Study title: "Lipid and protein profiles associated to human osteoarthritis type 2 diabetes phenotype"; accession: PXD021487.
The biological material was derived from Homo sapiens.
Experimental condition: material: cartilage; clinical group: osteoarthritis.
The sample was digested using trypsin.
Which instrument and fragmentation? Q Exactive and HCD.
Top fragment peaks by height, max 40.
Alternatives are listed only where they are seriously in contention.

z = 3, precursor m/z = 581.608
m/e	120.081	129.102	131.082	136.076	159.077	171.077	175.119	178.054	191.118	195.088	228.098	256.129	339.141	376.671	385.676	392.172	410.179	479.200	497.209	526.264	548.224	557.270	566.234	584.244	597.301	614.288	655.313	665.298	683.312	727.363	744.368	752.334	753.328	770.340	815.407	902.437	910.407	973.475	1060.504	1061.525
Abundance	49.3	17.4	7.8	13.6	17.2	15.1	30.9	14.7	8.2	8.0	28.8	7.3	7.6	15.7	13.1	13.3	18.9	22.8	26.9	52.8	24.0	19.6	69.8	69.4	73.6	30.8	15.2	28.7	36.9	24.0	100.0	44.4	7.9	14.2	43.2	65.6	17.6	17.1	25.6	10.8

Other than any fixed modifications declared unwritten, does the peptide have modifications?
No, none to report.

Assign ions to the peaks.
y_1 +R (175.119), y_4 +STY (526.264), y_5 +A (597.301), y_6 +F (744.368), y_7 +A (815.407), y_8 +S (902.437), y_9 +A (973.475), y_10 +S (1060.504), b_2 +HG (195.088), b_4 +GS (339.141), b_5 +A (410.179), b_6 +S (497.209), b_7 +S (584.244), b_8 +V (683.312), b_9 +S (770.340), b_9++ (385.676), b_5-H2O (392.172), b_6-H2O (479.200), b_7-H2O (566.234), b_8-H2O (665.298), b_9-H2O (752.334), b_9-H2O++ (376.671), b_11-H2O (910.407), a_8 (655.313), SA-CO internal (131.082), SA internal (159.077), immonium F (120.081), immonium Y (136.076)

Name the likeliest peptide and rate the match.
HGGSASSVSASAFASTYR
Assignment confidence: 99%

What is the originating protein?
Lysyl oxidase homolog 1 (LOXL1, Q08397), residues 151 to 168.

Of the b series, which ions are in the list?
b2, b4, b5, b6, b7, b8 and b9.

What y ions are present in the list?
y1, y4, y5, y6, y7, y8, y9 and y10.